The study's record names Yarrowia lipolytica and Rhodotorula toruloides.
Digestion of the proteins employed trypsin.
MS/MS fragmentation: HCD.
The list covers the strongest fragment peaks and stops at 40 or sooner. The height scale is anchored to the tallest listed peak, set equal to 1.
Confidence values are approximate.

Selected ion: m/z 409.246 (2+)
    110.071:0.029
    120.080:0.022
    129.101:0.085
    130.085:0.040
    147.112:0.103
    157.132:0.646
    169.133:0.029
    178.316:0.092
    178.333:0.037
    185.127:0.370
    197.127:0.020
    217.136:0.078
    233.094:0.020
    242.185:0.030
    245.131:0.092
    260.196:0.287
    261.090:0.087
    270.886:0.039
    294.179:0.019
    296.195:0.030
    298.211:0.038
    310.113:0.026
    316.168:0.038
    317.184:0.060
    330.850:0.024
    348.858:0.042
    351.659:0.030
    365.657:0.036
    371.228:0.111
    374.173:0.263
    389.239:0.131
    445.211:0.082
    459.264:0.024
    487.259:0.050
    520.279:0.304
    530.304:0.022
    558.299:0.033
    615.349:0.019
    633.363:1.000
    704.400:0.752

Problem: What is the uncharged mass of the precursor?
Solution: Evaluating 2 × (m/z − 1.00728) gives 816.477 Da.

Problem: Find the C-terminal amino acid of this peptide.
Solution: Lysine, K.

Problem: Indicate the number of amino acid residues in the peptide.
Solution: Residues: 7.

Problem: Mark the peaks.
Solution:
147.11	y1 +K
260.20	y2 +L
389.24	y3 +E
520.28	y4 +M
633.36	y5 +L
317.18	y5^2
704.40	y6 +A
185.13	b2 +LA
298.21	b3 +L
558.30	b5 +ME
129.10	y1-H2O
130.09	y1-NH3
242.19	y2-H2O
371.23	y3-H2O
615.35	y5-H2O
157.13	a2
217.14	int(LM-CO)
233.09	int(ME-CO)
245.13	int(LM)
261.09	int(ME)
316.17	int(ALM)
374.17	int(LME)
445.21	int(ALME)
487.26	int(LMEL)

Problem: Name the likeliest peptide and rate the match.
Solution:
1. LALMELK	very strong, 99%

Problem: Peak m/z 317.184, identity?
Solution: It is y5^2 at m/z 317.184: the last 5 residues (LMELK), charge 2+.

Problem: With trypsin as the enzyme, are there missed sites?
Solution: The peptide contains none.

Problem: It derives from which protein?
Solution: Proteophosphoglycan ppg4 (AAT19DRAFT_10863, A0A2S9ZY70, Rhodotorula toruloides), residues 573 to 579 (shared; other genes: 2).

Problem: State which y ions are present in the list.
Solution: y1, y2, y3, y4, y5 and y6.